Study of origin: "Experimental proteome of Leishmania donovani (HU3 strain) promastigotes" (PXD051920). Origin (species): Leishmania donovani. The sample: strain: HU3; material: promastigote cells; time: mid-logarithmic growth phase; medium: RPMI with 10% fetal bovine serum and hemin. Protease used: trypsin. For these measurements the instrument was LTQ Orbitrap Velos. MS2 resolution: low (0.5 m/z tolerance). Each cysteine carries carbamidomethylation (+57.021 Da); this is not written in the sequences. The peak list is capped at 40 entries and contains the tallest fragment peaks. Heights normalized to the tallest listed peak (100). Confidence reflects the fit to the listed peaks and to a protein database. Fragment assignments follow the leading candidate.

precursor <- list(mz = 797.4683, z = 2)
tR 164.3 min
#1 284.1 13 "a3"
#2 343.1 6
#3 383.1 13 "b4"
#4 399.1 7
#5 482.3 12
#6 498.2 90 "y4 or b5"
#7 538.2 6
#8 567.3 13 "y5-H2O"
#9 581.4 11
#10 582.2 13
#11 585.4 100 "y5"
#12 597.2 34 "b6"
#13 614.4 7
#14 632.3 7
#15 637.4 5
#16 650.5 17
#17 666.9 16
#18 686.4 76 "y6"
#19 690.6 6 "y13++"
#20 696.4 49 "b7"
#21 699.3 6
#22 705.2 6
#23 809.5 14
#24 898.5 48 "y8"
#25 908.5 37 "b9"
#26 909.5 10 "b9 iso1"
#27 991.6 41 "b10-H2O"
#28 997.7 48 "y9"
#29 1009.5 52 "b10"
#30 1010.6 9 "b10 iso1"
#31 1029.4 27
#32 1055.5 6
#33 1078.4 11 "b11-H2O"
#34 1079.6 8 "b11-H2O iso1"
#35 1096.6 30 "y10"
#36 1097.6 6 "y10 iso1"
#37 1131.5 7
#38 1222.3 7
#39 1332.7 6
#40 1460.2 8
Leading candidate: VDPADVVVITSPLLR (prob. 98%)
PTMs: none; Precursor error: +5.2 ppm; Share of listed intensity explained: 78%; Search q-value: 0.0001; Order taken from the database: V1-D2, P3-A4, V8-I9, S11-R15